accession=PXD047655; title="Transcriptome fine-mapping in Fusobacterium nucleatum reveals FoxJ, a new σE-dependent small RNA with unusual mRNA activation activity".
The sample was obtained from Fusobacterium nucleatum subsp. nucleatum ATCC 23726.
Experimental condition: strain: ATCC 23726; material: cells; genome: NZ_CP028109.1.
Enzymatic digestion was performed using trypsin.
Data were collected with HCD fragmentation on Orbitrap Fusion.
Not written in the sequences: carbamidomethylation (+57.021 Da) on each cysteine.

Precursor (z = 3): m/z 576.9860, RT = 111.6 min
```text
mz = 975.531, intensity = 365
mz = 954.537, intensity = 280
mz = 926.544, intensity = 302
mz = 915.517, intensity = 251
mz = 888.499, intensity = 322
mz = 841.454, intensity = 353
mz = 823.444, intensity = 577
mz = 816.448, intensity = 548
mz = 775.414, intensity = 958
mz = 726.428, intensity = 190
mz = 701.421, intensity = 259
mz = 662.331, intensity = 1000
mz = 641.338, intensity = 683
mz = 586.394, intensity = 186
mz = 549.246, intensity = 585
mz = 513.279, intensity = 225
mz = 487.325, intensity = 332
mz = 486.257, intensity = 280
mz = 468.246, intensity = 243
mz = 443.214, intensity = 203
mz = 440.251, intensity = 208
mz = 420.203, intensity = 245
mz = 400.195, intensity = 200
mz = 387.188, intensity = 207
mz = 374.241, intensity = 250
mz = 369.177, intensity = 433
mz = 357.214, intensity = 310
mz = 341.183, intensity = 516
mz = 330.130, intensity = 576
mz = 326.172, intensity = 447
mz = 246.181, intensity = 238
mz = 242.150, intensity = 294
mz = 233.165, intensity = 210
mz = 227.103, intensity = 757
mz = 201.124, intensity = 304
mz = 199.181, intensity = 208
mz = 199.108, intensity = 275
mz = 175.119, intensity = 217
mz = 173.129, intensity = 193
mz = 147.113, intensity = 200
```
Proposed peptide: GRGELQLSILLENMR
Posterior probability: 0.99
Elemental formula: C73H129N23O23S
Cleavages seen: 10 of 14
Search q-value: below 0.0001
Taxon: Fusobacterium nucleatum
Measured neutral mass: 1727.936 Da
Order not fixed by the main ion series: G1-E4, N13-M14
Interpreted peaks:
  662.331 y5
  775.414 y6
  641.338 b6
  549.246 y4
  823.444 b8-H2O
  975.531 y8
  841.454 b8
  888.499 y7
  201.124 internal-LS
  926.544 a9
  242.150 internal-LQ
  954.537 b9
  420.203 y3
  513.279 b5
  175.119 y1
  400.195 b4
  173.129 internal-LS-CO
Likely also present: EGSLVPEVVDDVIQVK/3 at m/z 575.98, with y1 147.113, y2 246.181, y3 374.241, b4 387.188, b5 486.257, y4 487.325, y5 586.394, y6 701.421, y7 816.448, y8 915.517